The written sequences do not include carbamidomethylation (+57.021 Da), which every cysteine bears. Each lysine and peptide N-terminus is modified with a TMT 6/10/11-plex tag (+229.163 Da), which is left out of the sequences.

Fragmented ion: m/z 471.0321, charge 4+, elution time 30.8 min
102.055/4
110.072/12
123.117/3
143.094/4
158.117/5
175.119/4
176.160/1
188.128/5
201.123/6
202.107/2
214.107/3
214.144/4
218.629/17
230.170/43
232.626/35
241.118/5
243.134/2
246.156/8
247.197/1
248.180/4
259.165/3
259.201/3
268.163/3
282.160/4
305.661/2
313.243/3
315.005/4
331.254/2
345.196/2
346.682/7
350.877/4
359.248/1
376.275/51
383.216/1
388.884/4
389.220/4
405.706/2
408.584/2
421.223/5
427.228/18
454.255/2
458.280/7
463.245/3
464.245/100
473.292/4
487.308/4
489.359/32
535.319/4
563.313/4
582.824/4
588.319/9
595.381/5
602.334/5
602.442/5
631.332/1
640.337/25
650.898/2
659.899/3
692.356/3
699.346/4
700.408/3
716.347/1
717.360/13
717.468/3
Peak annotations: y1 at 376.275 | y2 at 489.359 | y3 at 602.442 | y4 at 717.468 | y6²⁺ at 595.381 | y7²⁺ at 659.899 | y8³⁺ at 473.292 | b2 at 464.245 | b2²⁺ at 232.626 | b3 at 563.313 | b3²⁺ at 282.160 | b4 at 692.356 | b4²⁺ at 346.682 | b6²⁺ at 582.824 | b6³⁺ at 388.884 | b7²⁺ at 640.337 | b7³⁺ at 427.228 | y1-NH3 at 359.248 | y7-H2O²⁺ at 650.898 | b7-H2O²⁺ at 631.332 | a3 at 535.319 | int. EK at 487.308 | int. KDD at 588.319 | int. EKD at 602.334 | int. EKDD at 717.360 | imm. E at 102.055 | imm. H at 110.072 | cleaved tag at 230.170 | b6³⁺ 13C at 389.220
Assignment: D[Dehydrated]HVEKDDIIK (70%)
Precursor neutral mass: 1880.099 Da

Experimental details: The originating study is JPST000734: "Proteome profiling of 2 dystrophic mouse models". Derived from Mus musculus. Sample details: strain: C57BL/6 background; material: tibialis anterior muscle; health: mixed: healthy and Duchenne muscular dystrophy models; multiplexed genotypes: wild type, mdx, mdx52 (3 mice each); fraction: IEF fraction 57. Digestion: trypsin. Acquired on Q Exactive with HCD.